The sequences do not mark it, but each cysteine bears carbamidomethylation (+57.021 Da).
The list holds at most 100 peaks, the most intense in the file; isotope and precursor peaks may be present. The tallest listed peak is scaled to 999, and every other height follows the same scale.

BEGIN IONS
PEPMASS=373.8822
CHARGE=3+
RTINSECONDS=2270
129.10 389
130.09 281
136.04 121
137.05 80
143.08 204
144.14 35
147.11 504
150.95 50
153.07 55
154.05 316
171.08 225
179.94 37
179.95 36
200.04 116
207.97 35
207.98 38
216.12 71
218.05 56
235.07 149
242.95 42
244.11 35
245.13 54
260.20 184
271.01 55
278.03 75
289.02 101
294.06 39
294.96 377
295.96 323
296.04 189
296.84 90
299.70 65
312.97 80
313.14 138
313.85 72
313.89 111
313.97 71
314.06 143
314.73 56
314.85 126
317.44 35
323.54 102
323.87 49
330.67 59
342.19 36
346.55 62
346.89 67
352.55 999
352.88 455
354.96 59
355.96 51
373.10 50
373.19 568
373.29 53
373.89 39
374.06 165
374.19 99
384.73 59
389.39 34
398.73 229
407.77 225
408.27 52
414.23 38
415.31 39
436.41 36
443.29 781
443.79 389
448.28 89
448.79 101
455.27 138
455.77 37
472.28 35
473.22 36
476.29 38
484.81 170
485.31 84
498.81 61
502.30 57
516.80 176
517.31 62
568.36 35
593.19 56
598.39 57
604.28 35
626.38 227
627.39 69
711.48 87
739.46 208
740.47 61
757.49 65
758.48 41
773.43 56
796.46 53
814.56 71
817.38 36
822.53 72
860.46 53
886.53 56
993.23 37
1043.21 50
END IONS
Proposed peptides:
* SM[Oxidation]AWRVLLK (99%)
Chemical formula: C51H86N14O12S
Calculated mass: 1118.6270 Da
Precursor neutral mass: 1118.625 Da
Order not shown by the fragments: R5-L7
Fragment assignments:
  352.55 prec-CH4SO+++
  443.29 y7++
  147.11 y1
  352.88 prec-CH4SO+++ isotope
  129.10 y1-H2O
  443.79 y7++ isotope
  130.09 y1-NH3
  171.08 b2-CH4SO
  407.77 y6++
  260.20 y2
  516.80 y8++
  484.81 y8-CH4SO++
  235.07 b2
  485.31 y8-CH4SO++ isotope
  314.73 y5++
  408.27 y6++ isotope
  373.89 prec+++
  414.23 int(AWR)

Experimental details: Biological source: Homo sapiens. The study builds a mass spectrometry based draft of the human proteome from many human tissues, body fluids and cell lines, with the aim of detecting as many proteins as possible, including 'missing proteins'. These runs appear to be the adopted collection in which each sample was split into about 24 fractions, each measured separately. Proteolysis: trypsin. Fragmented by HCD.